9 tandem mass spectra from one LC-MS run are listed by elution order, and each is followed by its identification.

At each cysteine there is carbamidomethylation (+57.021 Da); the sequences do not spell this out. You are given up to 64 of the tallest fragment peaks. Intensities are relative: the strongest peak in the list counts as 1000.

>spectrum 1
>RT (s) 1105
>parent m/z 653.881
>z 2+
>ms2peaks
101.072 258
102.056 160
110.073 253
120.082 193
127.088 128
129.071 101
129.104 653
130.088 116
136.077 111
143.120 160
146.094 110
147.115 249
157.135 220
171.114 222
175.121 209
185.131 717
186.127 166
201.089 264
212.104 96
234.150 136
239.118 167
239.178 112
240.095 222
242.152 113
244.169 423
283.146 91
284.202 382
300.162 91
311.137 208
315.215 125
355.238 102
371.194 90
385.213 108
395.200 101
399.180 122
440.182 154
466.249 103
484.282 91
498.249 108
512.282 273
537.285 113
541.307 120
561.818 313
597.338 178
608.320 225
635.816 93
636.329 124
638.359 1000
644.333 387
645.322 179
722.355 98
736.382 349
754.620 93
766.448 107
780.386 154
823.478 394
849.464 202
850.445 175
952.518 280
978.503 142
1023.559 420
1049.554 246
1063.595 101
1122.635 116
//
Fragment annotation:
102.056,immonium E
129.104,y1-H2O
130.088,y1-NH3
143.120,int. AV-CO
147.115,y1
157.135,a2
171.114,int. AV
185.131,b2
186.127,int. GK
201.089,int. AE
242.152,int. AVA
244.169,y2
284.202,b3
355.238,b4
371.194,int. AVAE
395.200,int. PPEA
484.282,b5
512.282,y10++
541.307,b6
561.818,y11++
597.338,y12++
638.359,y6
766.448,b8
823.478,y8
952.518,y9
1023.559,y10
1063.595,b11
1122.635,y11
Interpretation: LAVAEGKPPEAPK (very strong)
Chemical formula: C59H99N15O18
Matched intensity: 57%
Source protein: Methionine--tRNA ligase, cytoplasmic (MARS1, P56192)
Order not fixed by the main ion series: P9-A11

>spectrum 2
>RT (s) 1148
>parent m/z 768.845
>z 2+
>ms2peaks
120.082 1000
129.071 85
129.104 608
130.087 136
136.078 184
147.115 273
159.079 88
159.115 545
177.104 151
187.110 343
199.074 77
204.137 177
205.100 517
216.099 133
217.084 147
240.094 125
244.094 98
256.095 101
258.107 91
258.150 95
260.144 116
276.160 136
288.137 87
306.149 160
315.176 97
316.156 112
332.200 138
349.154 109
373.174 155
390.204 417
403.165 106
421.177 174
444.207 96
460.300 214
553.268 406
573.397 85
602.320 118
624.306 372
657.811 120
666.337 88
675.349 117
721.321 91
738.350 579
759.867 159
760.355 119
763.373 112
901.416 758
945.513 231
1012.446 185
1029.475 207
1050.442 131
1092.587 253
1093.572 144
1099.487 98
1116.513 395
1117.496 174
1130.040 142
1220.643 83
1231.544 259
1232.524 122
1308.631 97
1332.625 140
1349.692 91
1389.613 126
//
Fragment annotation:
120.082,immonium F
129.104,y1-H2O
130.087,y1-NH3
136.078,immonium Y
147.115,y1
159.079,int. GT
177.104,a2
199.074,int. TD-H2O
205.100,b2
216.099,int. SQ
217.084,int. TD
244.094,int. NE
258.150,y2-H2O
276.160,y2
288.137,b3-H2O
306.149,b3
349.154,int. YNA
373.174,y3-NH3
390.204,y3
403.165,b4-H2O
421.177,b4
553.268,y4
624.306,y5
721.321,y6-NH3
738.350,y6
901.416,y7
1012.446,y8-NH3
1029.475,y8
1099.487,y9-NH3
1116.513,y9
1231.544,y10
1389.613,y12
Interpretation: FGTDSQYNAYNEK (very strong)
Chemical formula: C67H93N17O25
Matched intensity: 64%
Source protein: Methylsterol monooxygenase 1 (MSMO1, Q15800)
Order not fixed by the main ion series: none

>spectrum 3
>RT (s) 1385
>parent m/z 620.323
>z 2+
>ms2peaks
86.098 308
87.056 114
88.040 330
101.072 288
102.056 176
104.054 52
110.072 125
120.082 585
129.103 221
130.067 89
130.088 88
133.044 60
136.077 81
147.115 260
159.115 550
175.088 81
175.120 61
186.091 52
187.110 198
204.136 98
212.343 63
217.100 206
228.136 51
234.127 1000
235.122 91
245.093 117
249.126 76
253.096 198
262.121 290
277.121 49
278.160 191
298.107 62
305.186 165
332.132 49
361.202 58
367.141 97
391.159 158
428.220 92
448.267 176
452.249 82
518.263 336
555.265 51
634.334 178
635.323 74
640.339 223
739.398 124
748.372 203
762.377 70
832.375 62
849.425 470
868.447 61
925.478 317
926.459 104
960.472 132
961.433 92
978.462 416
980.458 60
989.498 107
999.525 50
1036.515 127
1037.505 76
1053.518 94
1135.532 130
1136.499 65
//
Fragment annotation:
101.072,immonium Q
102.056,immonium E
120.082,immonium F
129.103,y1-H2O
130.088,y1-NH3
147.115,y1
159.115,a2
187.110,b2
204.136,y2
305.186,y3
361.202,y7-H2O++
452.249,y4
518.263,y10-H2O++
640.339,y6
739.398,y7
868.447,y8
925.478,y9
1036.515,b10
1053.518,y10
Interpretation: SVQGEVSTFTGK (very strong)
Chemical formula: C53H86N14O20
Matched intensity: 38%
Source protein: Malectin (MLEC, Q14165)
Order not fixed by the main ion series: S1-V2, S7-T8

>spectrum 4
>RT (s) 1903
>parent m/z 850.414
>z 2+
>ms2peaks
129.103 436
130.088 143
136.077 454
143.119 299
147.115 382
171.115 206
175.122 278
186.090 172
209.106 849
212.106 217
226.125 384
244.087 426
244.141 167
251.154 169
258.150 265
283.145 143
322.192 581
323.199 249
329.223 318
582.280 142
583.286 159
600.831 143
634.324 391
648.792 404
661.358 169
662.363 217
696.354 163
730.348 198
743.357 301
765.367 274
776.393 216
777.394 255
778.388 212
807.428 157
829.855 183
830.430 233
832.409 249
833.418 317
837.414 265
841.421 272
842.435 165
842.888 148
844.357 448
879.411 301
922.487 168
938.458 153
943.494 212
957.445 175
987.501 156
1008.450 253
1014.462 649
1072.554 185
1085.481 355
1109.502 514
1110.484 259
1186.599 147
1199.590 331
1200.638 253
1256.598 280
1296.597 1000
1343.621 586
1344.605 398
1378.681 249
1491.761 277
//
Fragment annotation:
129.103,y1-H2O
130.088,y1-NH3
147.115,y1
258.150,y2-NH3
634.324,y6
765.367,y7
879.411,y8
1008.450,y9
1109.502,y10
Interpretation: VSGISFTENMGSSQQK (strong)
Chemical formula: C70H114N20O27S
Matched intensity: 16%
Source protein: E3 SUMO-protein ligase RanBP2 (RANBP2, P49792)
Order not fixed by the main ion series: V1-F6, G11-Q15

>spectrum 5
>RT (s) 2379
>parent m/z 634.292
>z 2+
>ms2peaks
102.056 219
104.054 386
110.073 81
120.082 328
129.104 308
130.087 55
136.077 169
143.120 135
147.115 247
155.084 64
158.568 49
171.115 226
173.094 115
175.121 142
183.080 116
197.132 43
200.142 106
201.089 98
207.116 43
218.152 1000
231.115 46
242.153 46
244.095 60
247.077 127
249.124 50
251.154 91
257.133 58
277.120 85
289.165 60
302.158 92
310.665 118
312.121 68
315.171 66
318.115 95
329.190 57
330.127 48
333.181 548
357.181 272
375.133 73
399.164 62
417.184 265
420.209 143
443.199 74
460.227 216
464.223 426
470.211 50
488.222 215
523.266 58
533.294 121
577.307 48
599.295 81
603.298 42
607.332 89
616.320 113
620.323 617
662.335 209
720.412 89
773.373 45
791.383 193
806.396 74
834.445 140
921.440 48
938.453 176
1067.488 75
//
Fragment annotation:
102.056,a1
104.054,immonium M
120.082,immonium F
173.094,a2
175.121,y1
183.080,b2-H2O
201.089,b2
289.165,y2
312.121,b3-H2O
330.127,b3
420.209,y3
488.222,int. EIMN
533.294,y4
662.335,y5
773.373,y6-H2O
791.383,y6
921.440,y7-NH3
938.453,y7
1067.488,y8
Interpretation: EAEFEEIMNR (very strong)
Chemical formula: C53H82N14O20S
Matched intensity: 29%
Source protein: Cleavage and polyadenylation specificity factor subunit 6 (CPSF6, Q16630)
Order not fixed by the main ion series: E1-A2

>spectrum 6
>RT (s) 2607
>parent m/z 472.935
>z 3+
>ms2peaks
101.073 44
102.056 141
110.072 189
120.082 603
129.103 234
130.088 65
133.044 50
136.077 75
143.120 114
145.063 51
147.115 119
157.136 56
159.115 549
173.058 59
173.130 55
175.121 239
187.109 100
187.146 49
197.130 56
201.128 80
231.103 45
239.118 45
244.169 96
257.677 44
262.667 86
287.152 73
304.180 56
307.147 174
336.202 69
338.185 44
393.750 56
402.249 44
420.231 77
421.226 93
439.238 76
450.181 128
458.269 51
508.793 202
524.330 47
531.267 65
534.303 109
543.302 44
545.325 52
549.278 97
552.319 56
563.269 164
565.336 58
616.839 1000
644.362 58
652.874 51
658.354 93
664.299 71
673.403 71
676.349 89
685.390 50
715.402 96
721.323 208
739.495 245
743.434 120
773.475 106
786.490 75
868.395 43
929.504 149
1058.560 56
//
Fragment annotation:
101.073,immonium Q
102.056,a1
129.103,y1-H2O
130.088,y1-NH3
147.115,y1
393.750,y6++
458.269,y7++
508.793,y8++
565.336,y9++
673.403,y5
786.490,y6
Interpretation: ESALTELEQLRK (strong)
Chemical formula: C60H105N17O22
Matched intensity: 15%
Source protein: Nucleoprotein TPR (TPR, P12270)
Order not fixed by the main ion series: E1-A3, E8-R11

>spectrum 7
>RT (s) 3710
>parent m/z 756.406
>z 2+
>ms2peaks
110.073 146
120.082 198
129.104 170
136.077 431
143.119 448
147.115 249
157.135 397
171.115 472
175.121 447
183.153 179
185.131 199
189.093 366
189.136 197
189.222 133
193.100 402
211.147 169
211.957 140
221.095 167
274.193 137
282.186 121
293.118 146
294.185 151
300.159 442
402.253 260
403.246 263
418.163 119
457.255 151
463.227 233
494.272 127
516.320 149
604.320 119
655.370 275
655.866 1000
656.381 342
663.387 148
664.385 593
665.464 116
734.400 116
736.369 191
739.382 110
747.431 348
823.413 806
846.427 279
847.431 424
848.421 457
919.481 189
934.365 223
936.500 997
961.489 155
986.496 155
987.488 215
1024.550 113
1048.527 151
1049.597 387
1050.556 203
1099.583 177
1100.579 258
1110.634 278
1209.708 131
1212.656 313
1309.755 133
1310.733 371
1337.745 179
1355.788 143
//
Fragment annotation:
136.077,immonium Y
143.119,a2
171.115,b2
175.121,y1
274.193,y2
300.159,b3
463.227,b4
494.272,y4
736.369,y6
823.413,y7
919.481,y8-NH3
936.500,y8
1049.597,y9
1212.656,y10
Interpretation: GIEYILSNQGYVR (very strong)
Chemical formula: C68H106N18O21
Matched intensity: 32%
Source protein: Inverted formin-2 (INF2, Q27J81)
Order not fixed by the main ion series: G1-I2, N8-Q9, G10-Y11

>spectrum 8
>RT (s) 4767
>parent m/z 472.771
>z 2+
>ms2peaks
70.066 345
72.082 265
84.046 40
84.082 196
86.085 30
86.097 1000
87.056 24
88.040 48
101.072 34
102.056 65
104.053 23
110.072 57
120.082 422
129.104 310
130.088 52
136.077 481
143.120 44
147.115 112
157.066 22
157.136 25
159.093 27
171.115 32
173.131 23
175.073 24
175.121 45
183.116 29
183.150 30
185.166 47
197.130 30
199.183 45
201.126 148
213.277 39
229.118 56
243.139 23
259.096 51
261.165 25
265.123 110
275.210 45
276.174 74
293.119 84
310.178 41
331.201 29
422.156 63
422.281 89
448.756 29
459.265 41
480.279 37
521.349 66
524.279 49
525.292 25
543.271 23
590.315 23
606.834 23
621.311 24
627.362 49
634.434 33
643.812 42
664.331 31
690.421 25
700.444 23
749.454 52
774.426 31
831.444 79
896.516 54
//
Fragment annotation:
84.082,immonium K-NH3
86.097,immonium L/I
120.082,immonium F
129.104,y1-H2O
130.088,y1-NH3
136.077,immonium Y
143.120,a2
147.115,y1
171.115,b2
310.178,y2
480.279,y4
627.362,y5
774.426,y6
831.444,y7
Interpretation: LGFFGIYK (strong)
Chemical formula: C49H69N9O10
Matched intensity: 52%
Source protein: Electrogenic aspartate/glutamate antiporter SLC25A13, mitochondrial (SLC25A13, Q9UJS0)
Order not fixed by the main ion series: G5-I6

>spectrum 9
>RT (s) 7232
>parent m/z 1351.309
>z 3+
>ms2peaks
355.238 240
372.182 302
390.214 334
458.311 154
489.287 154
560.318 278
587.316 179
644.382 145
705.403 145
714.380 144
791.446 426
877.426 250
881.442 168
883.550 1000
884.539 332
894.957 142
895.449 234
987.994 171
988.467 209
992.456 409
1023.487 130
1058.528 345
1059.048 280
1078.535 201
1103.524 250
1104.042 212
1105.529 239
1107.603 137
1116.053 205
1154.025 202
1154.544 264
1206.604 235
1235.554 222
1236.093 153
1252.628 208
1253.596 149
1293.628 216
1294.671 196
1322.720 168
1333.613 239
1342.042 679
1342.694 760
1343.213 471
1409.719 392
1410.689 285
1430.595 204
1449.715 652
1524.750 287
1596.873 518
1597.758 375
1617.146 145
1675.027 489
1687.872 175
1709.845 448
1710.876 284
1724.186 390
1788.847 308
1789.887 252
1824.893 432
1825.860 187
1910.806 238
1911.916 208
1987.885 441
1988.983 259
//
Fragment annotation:
355.238,b3
390.214,y4
489.287,y5
560.318,y6
587.316,b5-H2O
883.550,y9
894.957,y17++
987.994,y18++
988.467,b9-NH3
1023.487,y19++
1058.528,b10-H2O
1103.524,y20++
1154.025,y21++
1235.554,y22++
1322.720,y13
1524.750,y15
1687.872,y16
1987.885,b17-H2O
Interpretation: LLQSYVDADADENFYTCAWTYDSNTSHPLLAVAGSR with an M+1 precursor (strong)
Chemical formula: C178H260N46O61S
Matched intensity: 27%
Source protein: Polycomb protein EED (EED, O75530)
Order not fixed by the main ion series: L1-Q3, S4-F14, D22-S23, N24-H27, P28-L30, A33-R36

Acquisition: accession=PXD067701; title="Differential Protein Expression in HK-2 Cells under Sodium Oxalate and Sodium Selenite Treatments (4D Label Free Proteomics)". Sample source (organism): Homo sapiens. The sample: strain: HK-2; material: cells. Proteolysis was carried out with trypsin. Instrument: Q Exactive (fragmentation by HCD).